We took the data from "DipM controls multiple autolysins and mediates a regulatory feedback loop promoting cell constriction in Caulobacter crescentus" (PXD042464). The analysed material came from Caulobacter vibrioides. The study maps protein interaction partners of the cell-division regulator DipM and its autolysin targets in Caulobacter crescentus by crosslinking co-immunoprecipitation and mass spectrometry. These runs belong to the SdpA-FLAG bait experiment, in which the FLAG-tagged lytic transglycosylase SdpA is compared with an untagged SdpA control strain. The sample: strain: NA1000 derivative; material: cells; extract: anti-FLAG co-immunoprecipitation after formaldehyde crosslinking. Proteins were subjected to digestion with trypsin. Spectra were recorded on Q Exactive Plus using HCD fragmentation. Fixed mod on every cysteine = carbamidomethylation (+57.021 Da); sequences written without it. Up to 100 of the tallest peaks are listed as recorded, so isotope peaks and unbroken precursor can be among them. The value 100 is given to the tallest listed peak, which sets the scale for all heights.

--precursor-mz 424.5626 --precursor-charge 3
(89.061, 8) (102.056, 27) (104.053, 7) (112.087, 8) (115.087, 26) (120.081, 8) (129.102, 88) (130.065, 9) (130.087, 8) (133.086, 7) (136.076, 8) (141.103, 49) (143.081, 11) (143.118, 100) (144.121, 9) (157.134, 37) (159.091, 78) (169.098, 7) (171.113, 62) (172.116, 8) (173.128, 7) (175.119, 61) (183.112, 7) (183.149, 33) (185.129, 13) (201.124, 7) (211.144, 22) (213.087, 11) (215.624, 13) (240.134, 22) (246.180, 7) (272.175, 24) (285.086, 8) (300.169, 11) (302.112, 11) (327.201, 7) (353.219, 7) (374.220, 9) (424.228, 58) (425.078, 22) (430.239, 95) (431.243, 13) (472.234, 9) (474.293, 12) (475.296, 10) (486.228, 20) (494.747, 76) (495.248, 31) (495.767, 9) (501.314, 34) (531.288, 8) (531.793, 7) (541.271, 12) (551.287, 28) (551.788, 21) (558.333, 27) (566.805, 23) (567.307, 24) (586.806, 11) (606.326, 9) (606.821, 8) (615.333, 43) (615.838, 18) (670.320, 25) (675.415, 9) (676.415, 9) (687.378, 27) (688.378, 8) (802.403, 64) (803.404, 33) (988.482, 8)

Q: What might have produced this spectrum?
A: VALWDEKPASR (very strong, 99%)

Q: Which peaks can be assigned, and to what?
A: a2 at 143.12 | y4 at 430.24 | Imm-W at 159.09 | y8 2+ at 494.75 | y7 at 802.40 | b2 at 171.11 | y1 at 175.12 | int PA-CO at 141.10 | int AL-CO at 157.13 | y7 iso1 at 803.40 | y8 2+ iso1 at 495.25 | y9 2+ at 551.29 | Imm-E at 102.06 | y5 at 558.33 | y6 at 687.38 | int LW-CO at 272.18 | y9 2+ iso1 at 551.79 | y8-NH3 2+ at 486.23 | y4 iso1 at 431.24 | y4 2+ at 215.62 | int AL at 185.13 | int WD at 302.11 | int LW at 300.17 | y10 2+ at 586.81 | a2 iso1 at 144.12 | y8 at 988.48 | b2 iso1 at 172.12 | y6 iso1 at 688.38 | Imm-R-NH3 at 112.09 | int PA at 169.10

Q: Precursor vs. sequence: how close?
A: m/z (calc) = 424.5629; error = -0.8 ppm.

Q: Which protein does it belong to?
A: UDP-N-acetylmuramoylalanine--D-glutamate ligase (murD, B8H096), residues 35 to 45.

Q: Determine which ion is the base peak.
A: m/z 143.118, ion a2, the first 2 residues (VA), charge 1+, minus CO.